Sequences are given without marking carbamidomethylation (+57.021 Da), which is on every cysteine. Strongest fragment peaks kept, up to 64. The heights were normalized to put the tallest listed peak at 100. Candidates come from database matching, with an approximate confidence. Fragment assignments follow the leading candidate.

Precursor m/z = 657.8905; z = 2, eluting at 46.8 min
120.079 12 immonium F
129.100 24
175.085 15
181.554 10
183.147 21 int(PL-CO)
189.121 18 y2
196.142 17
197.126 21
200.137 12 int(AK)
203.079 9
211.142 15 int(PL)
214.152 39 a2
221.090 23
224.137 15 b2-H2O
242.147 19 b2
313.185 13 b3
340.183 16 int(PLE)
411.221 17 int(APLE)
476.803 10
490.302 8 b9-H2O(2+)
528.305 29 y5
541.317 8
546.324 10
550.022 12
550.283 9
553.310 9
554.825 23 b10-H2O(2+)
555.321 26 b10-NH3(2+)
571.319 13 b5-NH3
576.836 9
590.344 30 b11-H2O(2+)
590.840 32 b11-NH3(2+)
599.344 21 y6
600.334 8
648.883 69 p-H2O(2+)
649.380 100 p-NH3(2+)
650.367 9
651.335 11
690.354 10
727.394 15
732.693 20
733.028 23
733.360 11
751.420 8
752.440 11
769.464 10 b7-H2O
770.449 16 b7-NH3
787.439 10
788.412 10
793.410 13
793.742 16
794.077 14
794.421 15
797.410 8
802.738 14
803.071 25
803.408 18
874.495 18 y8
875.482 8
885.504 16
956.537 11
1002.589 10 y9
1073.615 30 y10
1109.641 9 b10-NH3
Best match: QLAKFKAPLEAV
How sure: almost certain
PTMs: none
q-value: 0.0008
Source protein: Secretoglobin family 1D member 1 (SCGB1D1, O95968)
Residues: 45-56
Precursor neutral mass: 1313.766 Da
Order not shown by the fragments: Q1-L2, F5-K6, P8-E10, A11-V12

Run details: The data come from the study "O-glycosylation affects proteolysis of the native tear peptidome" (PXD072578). The sample was sourced from Homo sapiens. Experimental condition: material: tear fluid; extract: endogenous peptides (10 kDa filtrate). No enzymatic digestion preceded the measurement of these peptides. The instrument was Orbitrap Eclipse, and the fragmentation method was HCD.